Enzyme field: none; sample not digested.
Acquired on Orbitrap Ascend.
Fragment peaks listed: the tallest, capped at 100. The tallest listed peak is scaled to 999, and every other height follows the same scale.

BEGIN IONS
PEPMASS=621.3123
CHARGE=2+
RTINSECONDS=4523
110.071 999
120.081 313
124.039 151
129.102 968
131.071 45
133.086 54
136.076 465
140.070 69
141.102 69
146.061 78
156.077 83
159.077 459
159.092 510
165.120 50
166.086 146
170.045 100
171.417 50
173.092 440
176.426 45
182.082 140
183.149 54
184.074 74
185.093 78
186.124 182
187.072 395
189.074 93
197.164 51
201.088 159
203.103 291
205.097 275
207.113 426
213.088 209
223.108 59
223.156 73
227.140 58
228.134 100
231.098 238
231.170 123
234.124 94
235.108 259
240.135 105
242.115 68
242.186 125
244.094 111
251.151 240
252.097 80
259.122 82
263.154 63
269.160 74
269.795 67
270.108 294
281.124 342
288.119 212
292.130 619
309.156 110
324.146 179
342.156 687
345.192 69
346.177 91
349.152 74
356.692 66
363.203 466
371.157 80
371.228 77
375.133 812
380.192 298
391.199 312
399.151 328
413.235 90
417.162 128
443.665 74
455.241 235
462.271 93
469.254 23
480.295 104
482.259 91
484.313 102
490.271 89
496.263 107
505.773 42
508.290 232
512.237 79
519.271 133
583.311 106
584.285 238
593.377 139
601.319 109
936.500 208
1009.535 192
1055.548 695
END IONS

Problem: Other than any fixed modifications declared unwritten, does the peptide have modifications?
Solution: The answer is no.

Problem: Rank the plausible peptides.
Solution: GETELKELHW - secure

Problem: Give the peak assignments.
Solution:
205.097 → y1
342.156 → y2
455.241 → y3
584.285 → y4
356.692 → y5 2+
413.235 → y6 2+
1055.548 → y8
187.072 → b2
288.119 → b3
417.162 → b4
519.271 → b9 2+
324.146 → y2-H2O
936.500 → y7-H2O
270.108 → b3-H2O
399.151 → b4-H2O
512.237 → b5-H2O
159.077 → a2
371.228 → int(ELK)
380.192 → int(ELH)
484.313 → int(LKEL)
508.290 → int(KELH)
110.071 → imm. H
159.092 → imm. W

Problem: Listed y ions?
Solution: y1, y2, y3, y4, y5, y6 and y8.

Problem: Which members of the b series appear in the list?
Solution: b2, b3, b4 and b9.

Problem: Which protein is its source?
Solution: Glutamate-rich WD repeat-containing protein 1 (GRWD1, Q9BQ67), residues 413 to 422.